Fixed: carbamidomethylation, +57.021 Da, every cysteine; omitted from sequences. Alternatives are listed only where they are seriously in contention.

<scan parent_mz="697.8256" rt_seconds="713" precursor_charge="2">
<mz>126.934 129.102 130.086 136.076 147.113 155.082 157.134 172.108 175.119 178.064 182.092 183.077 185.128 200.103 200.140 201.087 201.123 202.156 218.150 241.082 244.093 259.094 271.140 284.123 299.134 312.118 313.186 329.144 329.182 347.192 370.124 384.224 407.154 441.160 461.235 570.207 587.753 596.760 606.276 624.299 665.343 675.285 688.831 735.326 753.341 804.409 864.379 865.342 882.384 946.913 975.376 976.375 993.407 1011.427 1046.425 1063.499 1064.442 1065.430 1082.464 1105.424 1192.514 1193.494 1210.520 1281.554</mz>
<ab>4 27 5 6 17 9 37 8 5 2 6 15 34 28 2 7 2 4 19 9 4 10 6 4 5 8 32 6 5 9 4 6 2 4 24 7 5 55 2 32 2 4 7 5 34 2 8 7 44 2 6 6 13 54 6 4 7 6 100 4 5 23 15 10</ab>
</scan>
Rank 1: LAQAEEEYNEAK
Estimated confidence: high
Next best: -
Chemical formula: C59H91N15O24; Precursor mass error: +0.4 ppm; Share of listed intensity explained: 85%; Cleavages seen: 11 of 11; Order not shown by the fragments: none
Assigned peaks:
  147.11 y1
  218.15 y2
  347.19 y3
  461.24 y4
  624.30 y5
  753.34 y6
  882.38 y7
  1011.43 y8
  1082.46 y9
  1210.52 y10
  1281.55 y11
  185.13 b2
  313.19 b3
  384.22 b4
  129.10 y1-18
  130.09 y1-17
  200.14 y2-18
  201.12 y2-17
  329.18 y3-18
  735.33 y6-18
  864.38 y7-18
  993.41 y8-18
  1065.43 y9-17
  1192.51 y10-18
  1193.49 y10-17
  596.76 y10-18^2
  157.13 a2
  172.11 int. AQ-28
  183.08 int. AE-18
  200.10 int. AQ
  201.09 int. AE
  241.08 int. EE-18
  244.09 int. NE
  259.09 int. EE
  271.14 int. AQA
  329.14 int. QAE
  407.15 int. EYN
  136.08 imm Y

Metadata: Proteolysis was carried out with trypsin. Dissociation method: HCD.